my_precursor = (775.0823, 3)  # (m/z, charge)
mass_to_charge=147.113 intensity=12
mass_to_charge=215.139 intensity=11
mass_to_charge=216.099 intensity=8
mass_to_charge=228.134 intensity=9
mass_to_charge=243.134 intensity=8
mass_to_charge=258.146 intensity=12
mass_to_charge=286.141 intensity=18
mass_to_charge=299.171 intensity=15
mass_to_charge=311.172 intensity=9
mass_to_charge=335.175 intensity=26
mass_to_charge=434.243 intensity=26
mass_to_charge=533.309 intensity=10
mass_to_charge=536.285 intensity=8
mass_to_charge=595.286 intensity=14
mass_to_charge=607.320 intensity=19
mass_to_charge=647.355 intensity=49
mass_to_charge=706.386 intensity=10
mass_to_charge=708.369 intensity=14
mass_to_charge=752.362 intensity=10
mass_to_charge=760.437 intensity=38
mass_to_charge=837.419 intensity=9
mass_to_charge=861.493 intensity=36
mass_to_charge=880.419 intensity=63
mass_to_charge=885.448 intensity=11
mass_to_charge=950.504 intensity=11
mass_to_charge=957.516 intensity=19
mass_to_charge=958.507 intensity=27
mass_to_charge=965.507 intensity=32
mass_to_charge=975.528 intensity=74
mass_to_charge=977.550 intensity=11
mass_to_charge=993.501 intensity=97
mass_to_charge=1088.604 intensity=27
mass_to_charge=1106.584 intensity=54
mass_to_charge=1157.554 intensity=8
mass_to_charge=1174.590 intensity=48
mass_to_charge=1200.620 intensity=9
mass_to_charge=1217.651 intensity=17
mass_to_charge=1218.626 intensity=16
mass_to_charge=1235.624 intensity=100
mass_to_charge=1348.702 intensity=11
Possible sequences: {"N(deam)GLLTDHQLLEINTINVVGMK": "confident"}
Modified residues: deamidation on N1
Elemental formula: C101H171N27O33S
Monoisotopic mass: 2322.2253 Da
Precursor error: -0.1 ppm
Share of listed intensity explained: 80%
Bond coverage: 14 of 20
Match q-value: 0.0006
Taxon: Trichoplusia ni
Precursor neutral mass: 2322.225 Da
Stretches of unproven order: N1-L3, L4-H7, G19-M20
Matched peaks: 147.113 y1; 215.139 int(LT); 216.099 int(NT); 228.134 int(IN); 243.134 int(LE); 258.146 a3; 286.141 b3; 335.175 y3; 434.243 y4; 533.309 y5; 647.355 y6; 752.362 b7; 760.437 y7; 861.493 y8; 880.419 b8; 957.516 y9-H2O; 958.507 y9-NH3; 965.507 a9; 975.528 y9; 993.501 b9; 1088.604 y10; 1106.584 b10; 1200.620 y11-NH3; 1217.651 y11; 1235.624 b11; 1348.702 b12

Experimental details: The study covers Spodoptera frugiperda and Trichoplusia ni. The sample: strain: High Five; material: cells; extract: tryptic peptides, high pH reversed-phase prefractionated; method: MaxQuant Andromeda peak list, HCD FTMS. The peptides result from digestion with trypsin. Multiply charged fragments may be listed at their singly charged m/z, since the data were charge-deconvoluted.